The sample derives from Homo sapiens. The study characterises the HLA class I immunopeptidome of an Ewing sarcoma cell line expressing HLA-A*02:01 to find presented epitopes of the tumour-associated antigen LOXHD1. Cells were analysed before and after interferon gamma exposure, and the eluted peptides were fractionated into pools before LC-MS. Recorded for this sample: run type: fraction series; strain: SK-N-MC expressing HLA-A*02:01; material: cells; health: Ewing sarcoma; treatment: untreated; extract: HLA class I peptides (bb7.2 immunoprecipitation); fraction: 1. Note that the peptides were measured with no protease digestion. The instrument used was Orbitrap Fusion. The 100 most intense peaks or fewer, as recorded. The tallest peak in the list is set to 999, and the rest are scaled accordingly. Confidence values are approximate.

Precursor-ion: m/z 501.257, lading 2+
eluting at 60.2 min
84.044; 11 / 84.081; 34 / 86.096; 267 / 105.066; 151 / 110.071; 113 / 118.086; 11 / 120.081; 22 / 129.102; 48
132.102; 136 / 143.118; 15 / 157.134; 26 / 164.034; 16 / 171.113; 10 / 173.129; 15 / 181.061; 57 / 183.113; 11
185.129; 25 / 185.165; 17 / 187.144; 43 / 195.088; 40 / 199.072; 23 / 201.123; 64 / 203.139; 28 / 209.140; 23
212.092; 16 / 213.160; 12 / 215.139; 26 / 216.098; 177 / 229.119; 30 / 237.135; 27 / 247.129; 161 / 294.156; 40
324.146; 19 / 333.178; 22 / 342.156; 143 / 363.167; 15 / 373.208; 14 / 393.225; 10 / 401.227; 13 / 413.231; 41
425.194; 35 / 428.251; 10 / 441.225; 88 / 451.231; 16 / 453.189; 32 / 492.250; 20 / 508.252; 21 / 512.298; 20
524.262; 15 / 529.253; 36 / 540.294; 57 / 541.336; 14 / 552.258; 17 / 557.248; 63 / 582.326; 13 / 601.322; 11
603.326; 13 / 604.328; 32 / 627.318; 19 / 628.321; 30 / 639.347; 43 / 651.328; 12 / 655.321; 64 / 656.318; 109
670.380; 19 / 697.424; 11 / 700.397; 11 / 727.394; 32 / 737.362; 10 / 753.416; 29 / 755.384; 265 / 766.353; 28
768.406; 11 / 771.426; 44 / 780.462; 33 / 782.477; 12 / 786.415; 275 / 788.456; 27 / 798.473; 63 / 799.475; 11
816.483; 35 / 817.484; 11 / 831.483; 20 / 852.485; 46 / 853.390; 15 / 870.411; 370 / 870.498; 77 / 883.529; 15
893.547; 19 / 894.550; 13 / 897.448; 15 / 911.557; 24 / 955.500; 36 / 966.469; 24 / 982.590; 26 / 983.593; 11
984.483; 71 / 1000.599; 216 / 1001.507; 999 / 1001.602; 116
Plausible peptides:
- SQFGHVVDI (0.99)
Mods: none
Calculated mass: 1000.4978 Da
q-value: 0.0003
Source protein: U2 small nuclear ribonucleoprotein B'' (SNRPB2, P08579)
Protein positions: 32-40
Measured neutral mass: 1000.499 Da
Order taken from the database: S1-Q2
Identified fragments: precursor (1001.507), b8 (870.411), y7 (786.415), imm(L/I) (86.096), b7 (755.384), b2 (216.098), y2 (247.129), int. FGH (342.156), y1 (132.102), imm(H) (110.071), b6 (656.318), int. FGHV (441.225), b5 (557.248), y6 (639.347), int. GHV (294.156), a5 (529.253), a7 (727.394), a6 (628.321), y2-18 (229.119), b2-17 (199.072), imm(F) (120.081), precursor-18(2+) (492.250), int. HVVD (451.231), y8-17 (897.448), b8-17 (853.390), b3 (363.167), y5 (582.326), y7-18 (768.406), imm(Q-17) (84.044), int. GHVV (393.225)